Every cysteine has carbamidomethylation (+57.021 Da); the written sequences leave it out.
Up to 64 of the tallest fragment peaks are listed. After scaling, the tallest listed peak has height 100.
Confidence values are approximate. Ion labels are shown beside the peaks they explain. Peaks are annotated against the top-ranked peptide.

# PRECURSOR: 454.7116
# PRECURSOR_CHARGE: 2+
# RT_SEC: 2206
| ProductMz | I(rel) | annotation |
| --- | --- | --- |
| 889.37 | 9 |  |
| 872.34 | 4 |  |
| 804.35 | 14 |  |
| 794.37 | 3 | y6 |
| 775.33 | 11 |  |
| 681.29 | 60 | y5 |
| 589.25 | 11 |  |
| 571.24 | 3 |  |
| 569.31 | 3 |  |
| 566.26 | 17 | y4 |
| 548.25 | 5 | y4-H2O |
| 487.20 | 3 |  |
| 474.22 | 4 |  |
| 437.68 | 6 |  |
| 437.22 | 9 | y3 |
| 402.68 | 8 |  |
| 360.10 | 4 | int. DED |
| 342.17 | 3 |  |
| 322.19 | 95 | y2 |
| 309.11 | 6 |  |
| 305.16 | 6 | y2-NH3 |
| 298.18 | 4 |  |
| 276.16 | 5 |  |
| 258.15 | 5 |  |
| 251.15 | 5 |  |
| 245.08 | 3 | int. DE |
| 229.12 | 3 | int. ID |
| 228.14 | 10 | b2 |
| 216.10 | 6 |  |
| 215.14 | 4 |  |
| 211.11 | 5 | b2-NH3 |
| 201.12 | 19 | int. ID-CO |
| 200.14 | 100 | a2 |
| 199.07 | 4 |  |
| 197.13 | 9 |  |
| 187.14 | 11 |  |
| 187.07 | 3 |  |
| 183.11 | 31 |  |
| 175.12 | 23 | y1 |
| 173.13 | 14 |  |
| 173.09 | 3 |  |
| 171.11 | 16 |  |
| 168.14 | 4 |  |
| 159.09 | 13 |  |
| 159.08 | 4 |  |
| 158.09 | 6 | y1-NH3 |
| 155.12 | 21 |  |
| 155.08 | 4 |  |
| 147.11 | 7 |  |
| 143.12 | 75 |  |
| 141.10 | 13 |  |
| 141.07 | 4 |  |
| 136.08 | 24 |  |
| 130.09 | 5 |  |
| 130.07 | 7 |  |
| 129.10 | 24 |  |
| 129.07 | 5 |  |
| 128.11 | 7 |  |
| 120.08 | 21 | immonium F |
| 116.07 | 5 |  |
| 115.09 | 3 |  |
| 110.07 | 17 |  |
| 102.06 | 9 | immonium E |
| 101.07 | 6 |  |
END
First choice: NIDEDFR (near certain, 99%)
PTMs: none | Formula: C38H57N11O15 | Theoretical neutral mass: 907.4036 Da | Intensity explained: 47% | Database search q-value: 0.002 | Source protein: Alpha-actinin-4 (ACTN4, O43707) | Location: 73-79 | Organism: Homo sapiens | Specificity: one end was not made by the enzyme | Order not shown by the fragments: none

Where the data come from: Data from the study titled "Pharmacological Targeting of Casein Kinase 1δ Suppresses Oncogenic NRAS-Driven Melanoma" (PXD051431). The sample was prepared from Homo sapiens. The sample: strain: SK-MEL-103; material: cells; treatment: bait: FLAG-S-NRAS Q61R; extract: tandem affinity purification (anti-FLAG then S-protein). Proteins were subjected to digestion with trypsin. Which instrument and fragmentation? Q Exactive and HCD.